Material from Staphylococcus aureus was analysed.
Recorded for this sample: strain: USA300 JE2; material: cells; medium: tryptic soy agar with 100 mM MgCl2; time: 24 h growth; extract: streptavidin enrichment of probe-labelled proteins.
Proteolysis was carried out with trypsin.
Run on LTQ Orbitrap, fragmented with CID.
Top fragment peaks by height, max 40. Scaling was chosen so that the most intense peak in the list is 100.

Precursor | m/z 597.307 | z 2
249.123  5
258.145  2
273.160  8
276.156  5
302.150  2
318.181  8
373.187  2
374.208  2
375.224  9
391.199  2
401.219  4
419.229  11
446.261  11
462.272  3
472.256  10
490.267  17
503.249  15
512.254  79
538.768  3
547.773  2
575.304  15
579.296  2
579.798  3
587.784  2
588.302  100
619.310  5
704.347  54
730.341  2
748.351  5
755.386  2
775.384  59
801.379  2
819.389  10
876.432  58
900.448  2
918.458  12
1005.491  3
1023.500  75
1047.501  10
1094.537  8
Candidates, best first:
- VAFTAEEAVEK (confidence 99%)
Bond coverage: 10 of 10; Organism: Staphylococcus aureus; Residues whose order the peaks leave open: none
Annotated peaks:
- 249.123: int(FT)
- 258.145: y_2-H2O
- 276.156: y_2
- 318.181: b_3
- 375.224: y_3
- 391.199: int(AFTA)
- 401.219: b_4-H2O
- 419.229: b_4
- 446.261: y_4
- 462.272: a_5
- 472.256: b_5-H2O
- 490.267: b_5
- 503.249: y_9-H2O²⁺
- 512.254: y_9²⁺
- 538.768: y_10-H2O²⁺
- 547.773: y_10²⁺
- 575.304: y_5
- 588.302: p-H2O²⁺
- 619.310: b_6
- 704.347: y_6
- 730.341: b_7-H2O
- 748.351: b_7
- 775.384: y_7
- 801.379: b_8-H2O
- 819.389: b_8
- 876.432: y_8
- 900.448: b_9-H2O
- 918.458: b_9
- 1005.491: y_9-H2O
- 1023.500: y_9
- 1047.501: b_10
- 1094.537: y_10